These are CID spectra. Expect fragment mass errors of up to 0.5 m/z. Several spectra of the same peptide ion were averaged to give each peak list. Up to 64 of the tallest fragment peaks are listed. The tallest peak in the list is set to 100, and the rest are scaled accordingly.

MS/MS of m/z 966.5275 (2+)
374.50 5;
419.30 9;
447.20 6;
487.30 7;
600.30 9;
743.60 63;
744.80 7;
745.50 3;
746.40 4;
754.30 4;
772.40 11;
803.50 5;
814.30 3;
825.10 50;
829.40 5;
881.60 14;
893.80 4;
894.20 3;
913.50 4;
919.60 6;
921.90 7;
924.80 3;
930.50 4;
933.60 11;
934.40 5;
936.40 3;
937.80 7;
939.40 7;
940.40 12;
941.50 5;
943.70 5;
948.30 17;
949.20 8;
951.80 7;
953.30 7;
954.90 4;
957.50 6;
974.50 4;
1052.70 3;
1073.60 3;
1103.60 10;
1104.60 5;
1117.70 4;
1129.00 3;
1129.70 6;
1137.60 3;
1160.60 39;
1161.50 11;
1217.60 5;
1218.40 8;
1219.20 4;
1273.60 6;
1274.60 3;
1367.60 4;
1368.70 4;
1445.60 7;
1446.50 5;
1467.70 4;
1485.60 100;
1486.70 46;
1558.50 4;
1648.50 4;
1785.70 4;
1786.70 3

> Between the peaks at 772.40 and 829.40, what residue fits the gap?
The spacing of 57.00 matches glycine (G), whose residue mass is 57.02.

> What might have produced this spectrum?
1. VALYPDLGEPNYILNIK - 99%

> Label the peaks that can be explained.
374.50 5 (n/a);
419.30 9 (a4);
447.20 6 (b4);
487.30 7 (y4);
600.30 9 (y5);
743.60 63 (y13 2+);
744.80 7 (n/a);
745.50 3 (y6-H2O);
746.40 4 (y6-NH3);
754.30 4 (b7-H2O);
772.40 11 (b7);
803.50 5 (n/a);
814.30 3 (n/a);
825.10 50 (y14 2+);
829.40 5 (b8);
881.60 14 (y15 2+);
893.80 4 (n/a);
894.20 3 (n/a);
913.50 4 (n/a);
919.60 6 (n/a);
921.90 7 (n/a);
924.80 3 (n/a);
930.50 4 (a9);
933.60 11 (n/a);
934.40 5 (n/a);
936.40 3 (n/a);
937.80 7 (n/a);
939.40 7 (n/a);
940.40 12 (b9-H2O);
941.50 5 (b9-H2O isotope);
943.70 5 (n/a);
948.30 17 (n/a);
949.20 8 (n/a);
951.80 7 (n/a);
953.30 7 (n/a);
954.90 4 (n/a);
957.50 6 (n/a);
974.50 4 (y8);
1052.70 3 (n/a);
1073.60 3 (n/a);
1103.60 10 (y9);
1104.60 5 (y9 isotope);
1117.70 4 (n/a);
1129.00 3 (n/a);
1129.70 6 (n/a);
1137.60 3 (n/a);
1160.60 39 (y10);
1161.50 11 (y10 isotope);
1217.60 5 (n/a);
1218.40 8 (n/a);
1219.20 4 (n/a);
1273.60 6 (y11);
1274.60 3 (y11 isotope);
1367.60 4 (n/a);
1368.70 4 (n/a);
1445.60 7 (b13);
1446.50 5 (b13 isotope);
1467.70 4 (y13-H2O);
1485.60 100 (y13);
1486.70 46 (y13 isotope);
1558.50 4 (n/a);
1648.50 4 (n/a);
1785.70 4 (n/a);
1786.70 3 (n/a)